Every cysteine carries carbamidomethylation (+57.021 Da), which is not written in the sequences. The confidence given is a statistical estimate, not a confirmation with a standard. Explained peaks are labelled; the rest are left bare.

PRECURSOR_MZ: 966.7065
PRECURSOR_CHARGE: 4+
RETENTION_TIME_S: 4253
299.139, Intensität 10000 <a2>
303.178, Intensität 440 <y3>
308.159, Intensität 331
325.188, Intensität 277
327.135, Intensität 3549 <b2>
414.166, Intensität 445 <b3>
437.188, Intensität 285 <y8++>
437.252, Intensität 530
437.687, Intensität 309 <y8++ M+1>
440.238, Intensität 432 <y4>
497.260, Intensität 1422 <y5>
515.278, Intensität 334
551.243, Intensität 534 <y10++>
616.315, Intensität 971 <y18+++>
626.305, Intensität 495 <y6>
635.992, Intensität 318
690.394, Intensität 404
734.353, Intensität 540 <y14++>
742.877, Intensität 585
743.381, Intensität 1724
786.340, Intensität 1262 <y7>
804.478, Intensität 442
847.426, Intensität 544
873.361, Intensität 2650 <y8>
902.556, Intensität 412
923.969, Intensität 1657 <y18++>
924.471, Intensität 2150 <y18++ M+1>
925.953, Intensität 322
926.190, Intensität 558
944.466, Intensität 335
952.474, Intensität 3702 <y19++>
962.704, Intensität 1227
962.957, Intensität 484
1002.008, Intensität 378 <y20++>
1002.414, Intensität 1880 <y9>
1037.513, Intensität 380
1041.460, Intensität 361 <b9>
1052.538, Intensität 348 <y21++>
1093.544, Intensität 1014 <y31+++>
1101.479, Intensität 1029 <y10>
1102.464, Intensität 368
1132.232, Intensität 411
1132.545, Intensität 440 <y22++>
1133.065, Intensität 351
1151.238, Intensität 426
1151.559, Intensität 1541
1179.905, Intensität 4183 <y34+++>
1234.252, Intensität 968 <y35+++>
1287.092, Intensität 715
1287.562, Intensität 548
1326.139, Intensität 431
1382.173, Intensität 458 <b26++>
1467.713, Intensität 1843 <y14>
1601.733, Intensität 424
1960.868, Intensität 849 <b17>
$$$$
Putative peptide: YYSGDGLERPLSFDCTVGPGPKPGVIVESCEGHGAR [0.99]
Calculated monoisotopic mass: 3862.8043 Da; Precursor error: -1.9 ppm; Intensity explained: 76%; Cleavages seen: 19 of 35; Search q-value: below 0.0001; From protein: YjbF family lipoprotein (Pden_4135, A1B9K5); Taxon: Paracoccus denitrificans; Measured neutral mass: 3862.797 Da

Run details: Source species: Paracoccus denitrificans PD1222. Recorded for this sample: strain: PD1222; material: cells; time: mid-exponential phase; extract: SDS lysate, tryptic peptides (SP3). Enzyme used for proteolysis: trypsin. Instrument used: Q Exactive.